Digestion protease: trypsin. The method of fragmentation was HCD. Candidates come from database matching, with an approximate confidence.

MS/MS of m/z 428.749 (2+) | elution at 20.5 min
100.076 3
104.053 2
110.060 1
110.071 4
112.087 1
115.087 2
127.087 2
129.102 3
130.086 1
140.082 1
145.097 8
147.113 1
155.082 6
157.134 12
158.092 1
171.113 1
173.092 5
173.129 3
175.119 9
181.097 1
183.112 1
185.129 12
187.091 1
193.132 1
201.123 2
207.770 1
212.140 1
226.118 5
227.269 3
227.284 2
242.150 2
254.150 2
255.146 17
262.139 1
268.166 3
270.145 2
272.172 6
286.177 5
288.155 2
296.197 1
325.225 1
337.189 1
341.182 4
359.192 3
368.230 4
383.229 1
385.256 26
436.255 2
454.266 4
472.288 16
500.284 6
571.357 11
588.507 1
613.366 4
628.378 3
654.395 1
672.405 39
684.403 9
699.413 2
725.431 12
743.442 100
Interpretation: ATALDLPR
P(correct): 75%
Lower-ranked matches: ATAIDPLR (25%)
More than one sequence is compatible with the scan.
Assignments under the best match:
112.087 → Imm-R-NH3
145.097 → a2
155.082 → b2-H2O
158.092 → y1-NH3
173.092 → b2
175.119 → y1
226.118 → b3-H2O
255.146 → y2-NH3
268.166 → internal-TAL-H2O
272.172 → y2
286.177 → internal-TAL
368.230 → y3-NH3
385.256 → y3
500.284 → y4
613.366 → y5
684.403 → y6